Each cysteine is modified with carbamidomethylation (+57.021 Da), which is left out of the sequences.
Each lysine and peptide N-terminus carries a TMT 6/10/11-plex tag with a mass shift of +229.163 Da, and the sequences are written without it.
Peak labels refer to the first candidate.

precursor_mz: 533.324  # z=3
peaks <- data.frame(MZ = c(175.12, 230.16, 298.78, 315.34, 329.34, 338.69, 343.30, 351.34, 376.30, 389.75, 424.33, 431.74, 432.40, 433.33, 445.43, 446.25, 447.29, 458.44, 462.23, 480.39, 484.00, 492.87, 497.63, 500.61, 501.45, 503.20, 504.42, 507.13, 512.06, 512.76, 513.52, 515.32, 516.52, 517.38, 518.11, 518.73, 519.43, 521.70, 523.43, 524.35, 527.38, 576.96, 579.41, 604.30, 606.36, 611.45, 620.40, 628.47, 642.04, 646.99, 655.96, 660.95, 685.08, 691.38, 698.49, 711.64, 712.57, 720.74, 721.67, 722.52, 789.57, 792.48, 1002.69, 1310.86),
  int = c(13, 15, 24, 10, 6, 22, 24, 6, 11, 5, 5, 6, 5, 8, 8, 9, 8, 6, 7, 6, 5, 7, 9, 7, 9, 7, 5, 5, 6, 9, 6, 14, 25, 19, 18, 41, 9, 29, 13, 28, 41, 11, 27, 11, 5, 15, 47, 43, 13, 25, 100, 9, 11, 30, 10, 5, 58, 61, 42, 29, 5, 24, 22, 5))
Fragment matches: 175.12 y1, 298.78 b3++, 315.34 a1, 343.30 b1, 445.43 b6-H2O++, 446.25 y4, 492.87 y10-H2O++, 517.38 y5, 527.38 precursor-H2O+++, 576.96 b9++, 579.41 b3-NH3, 604.30 y6, 611.45 b10-H2O++, 620.40 b10++, 628.47 y12++, 646.99 b11-H2O++, 655.96 b11++, 691.38 y7, 712.57 b12++, 789.57 b5-NH3, 792.48 y8, 1002.69 y10, 1310.86 b11
Best match: LPRPLTSSASAIR
How sure: 99%
Runners-up: none close
Modified residues: only the fixed ones
Chemical formula: C67[13C]4H125N20[15N]O20
Calculated monoisotopic mass: 1596.9514 Da
Matched intensity: 52%
Backbone bonds with an ion: 10 of 12
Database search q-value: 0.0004
Protein: PHD finger protein 14 (PHF14, O94880)
Observed mass: 1596.950 Da

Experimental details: In terms of species, the sample is from Homo sapiens. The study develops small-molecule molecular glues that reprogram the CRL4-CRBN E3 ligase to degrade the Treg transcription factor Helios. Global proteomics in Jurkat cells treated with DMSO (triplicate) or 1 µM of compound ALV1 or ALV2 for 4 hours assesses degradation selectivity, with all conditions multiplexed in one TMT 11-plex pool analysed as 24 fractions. Recorded for this sample: run type: fraction series; strain: Jurkat; material: cells; health: T-cell acute lymphoblastic leukemia cell line; time: 4 hours; tmt channels: vehicle (DMSO) x3, ALV1 1 µM, ALV2 1 µM; fraction: 12. Proteins were proteolysed with trypsin. The mass spectrometer used was Orbitrap Fusion Lumos, with CID as the fragmentation method. Low-resolution MS/MS; allow 0.5 m/z on fragment masses.